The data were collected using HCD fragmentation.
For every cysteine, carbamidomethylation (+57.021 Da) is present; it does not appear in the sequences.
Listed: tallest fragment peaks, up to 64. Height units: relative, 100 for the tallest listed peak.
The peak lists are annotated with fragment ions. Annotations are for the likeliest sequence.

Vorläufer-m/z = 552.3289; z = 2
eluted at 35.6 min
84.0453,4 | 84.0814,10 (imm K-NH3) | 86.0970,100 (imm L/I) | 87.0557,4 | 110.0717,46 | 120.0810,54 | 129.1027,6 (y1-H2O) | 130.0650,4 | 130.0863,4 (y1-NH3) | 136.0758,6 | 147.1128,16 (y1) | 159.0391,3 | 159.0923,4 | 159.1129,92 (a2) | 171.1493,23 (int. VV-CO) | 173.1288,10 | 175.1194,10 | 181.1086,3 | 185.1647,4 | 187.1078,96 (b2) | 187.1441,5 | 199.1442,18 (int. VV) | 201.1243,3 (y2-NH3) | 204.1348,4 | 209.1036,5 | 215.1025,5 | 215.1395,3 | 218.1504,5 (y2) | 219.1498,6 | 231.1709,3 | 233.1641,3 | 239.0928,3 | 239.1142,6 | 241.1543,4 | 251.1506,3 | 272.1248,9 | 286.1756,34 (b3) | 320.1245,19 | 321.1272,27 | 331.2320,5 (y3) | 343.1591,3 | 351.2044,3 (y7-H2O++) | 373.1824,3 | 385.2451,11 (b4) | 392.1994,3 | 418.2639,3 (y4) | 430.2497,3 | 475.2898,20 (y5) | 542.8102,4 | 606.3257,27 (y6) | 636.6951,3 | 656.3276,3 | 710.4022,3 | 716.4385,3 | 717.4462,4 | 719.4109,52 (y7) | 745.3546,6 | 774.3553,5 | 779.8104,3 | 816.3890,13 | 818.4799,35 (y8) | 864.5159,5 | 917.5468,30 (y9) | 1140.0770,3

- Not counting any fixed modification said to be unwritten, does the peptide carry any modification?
  Nope.

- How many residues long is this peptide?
  It has 11 residues.

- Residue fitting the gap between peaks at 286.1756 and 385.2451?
  The match is valine (V): gap 99.0695, residue mass 99.0684.

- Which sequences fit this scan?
  SVVVLMGSLAK
Confidence: 99%
Other possibilities: nothing close

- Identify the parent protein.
  Stalled ribosome sensor GCN1 (GCN1, Q92616), residues 1318 to 1328.

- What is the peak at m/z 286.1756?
  m/z 286.1756 represents b3, namely the first 3 residues (SVV), charge 1+.

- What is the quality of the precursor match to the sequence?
  Calculated m/z: 552.3283; error: +1.1 ppm.

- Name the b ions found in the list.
  b2, b3 and b4.